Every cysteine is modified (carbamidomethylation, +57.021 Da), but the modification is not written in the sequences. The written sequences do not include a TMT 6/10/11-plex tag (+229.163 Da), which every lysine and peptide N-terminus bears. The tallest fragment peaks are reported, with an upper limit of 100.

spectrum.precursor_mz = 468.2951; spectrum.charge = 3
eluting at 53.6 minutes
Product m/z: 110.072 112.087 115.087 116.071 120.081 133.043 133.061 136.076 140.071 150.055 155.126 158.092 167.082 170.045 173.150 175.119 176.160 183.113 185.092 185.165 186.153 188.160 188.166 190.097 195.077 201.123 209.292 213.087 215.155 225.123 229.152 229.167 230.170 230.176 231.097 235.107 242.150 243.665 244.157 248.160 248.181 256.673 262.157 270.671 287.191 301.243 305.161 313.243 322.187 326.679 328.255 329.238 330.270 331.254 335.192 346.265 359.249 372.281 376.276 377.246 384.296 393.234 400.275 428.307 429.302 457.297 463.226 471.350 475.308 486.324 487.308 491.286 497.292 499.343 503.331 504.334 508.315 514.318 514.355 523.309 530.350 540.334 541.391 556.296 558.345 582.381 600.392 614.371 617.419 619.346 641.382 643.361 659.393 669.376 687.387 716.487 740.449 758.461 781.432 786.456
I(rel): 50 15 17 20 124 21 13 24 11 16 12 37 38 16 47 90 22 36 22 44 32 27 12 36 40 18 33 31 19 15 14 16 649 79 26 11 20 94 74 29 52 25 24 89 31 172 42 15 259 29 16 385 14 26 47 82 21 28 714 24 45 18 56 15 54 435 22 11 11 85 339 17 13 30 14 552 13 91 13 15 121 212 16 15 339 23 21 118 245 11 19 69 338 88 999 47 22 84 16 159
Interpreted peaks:
mz,ion
376.276,y1 +K
504.334,y2 +Q
617.419,y3 +L
716.487,y4 +V
329.238,b1 +V
457.297,b2 +Q
558.345,b3 +T
687.387,b4 +E
786.456,b5 +V
359.249,y1-17
486.324,y2-18
487.308,y2-17
244.157,y2-17(2+)
600.392,y3-17
540.334,b3-18
669.376,b4-18
301.243,a1
429.302,a2
530.350,a3
659.393,a4
758.461,a5
213.087,internal-TE-18
231.097,internal-TE
242.150,internal-LQ
230.170,cleaved tag
Call: VQTEVLQK [high, 99%]
Calculated monoisotopic mass: 1401.8597 Da
Explained intensity: 70%
Bonds covered: 7 of 7
From protein: Probable rRNA-processing protein EBP2 (EBNA1BP2, Q99848)
Protein's organism: Homo sapiens
Neutral mass: 1401.863 Da
Residues whose order the peaks leave open: none

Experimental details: The material is from Homo sapiens. The sample: run type: fraction series; material: cells; fraction: 5. The peptides come from proteins digested with trypsin. Note that the data were acquired on Q Exactive HF with HCD fragmentation.